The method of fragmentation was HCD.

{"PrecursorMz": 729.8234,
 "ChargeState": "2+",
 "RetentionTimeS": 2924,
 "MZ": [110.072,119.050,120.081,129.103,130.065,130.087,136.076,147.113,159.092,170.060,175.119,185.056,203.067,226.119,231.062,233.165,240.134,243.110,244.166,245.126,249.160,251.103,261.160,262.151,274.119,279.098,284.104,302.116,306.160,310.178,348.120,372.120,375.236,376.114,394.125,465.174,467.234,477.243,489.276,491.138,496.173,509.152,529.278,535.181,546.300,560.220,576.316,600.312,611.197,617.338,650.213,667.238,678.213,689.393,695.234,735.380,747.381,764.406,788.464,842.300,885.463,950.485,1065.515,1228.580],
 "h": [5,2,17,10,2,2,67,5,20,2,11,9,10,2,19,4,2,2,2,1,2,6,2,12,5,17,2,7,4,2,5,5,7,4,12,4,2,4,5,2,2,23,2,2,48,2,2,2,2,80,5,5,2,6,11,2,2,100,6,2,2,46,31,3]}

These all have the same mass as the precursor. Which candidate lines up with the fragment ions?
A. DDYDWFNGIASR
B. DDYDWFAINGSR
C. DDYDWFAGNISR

DDYDWFAGNISR, labeled C. Matched b and y ions stand at 12 for A, 13 for B and 15 for C.

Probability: 0.99
Interpreted peaks: y1 175.119, y2 262.151, y3 375.236, y4 489.276, y5 546.300, y6 617.338, y7 764.406, y8 950.485, y9 1065.515, y10 1228.580, b2 231.062, b3 394.125, b4 509.152, b5 695.234, b6 842.300, y2-NH3 245.126, y5-NH3 529.278, y6-NH3 600.312, y7-NH3 747.381, y8-NH3++ 467.234, b3-H2O 376.114, b4-H2O 491.138, a2 203.067, a5 667.238, internal-AGN 243.110, internal-DY-CO 251.103, internal-DW-CO 274.119, internal-DY 279.098, internal-DW 302.116, internal-YDW 465.174, imm. F 120.081, imm. Y 136.076, imm. W 159.092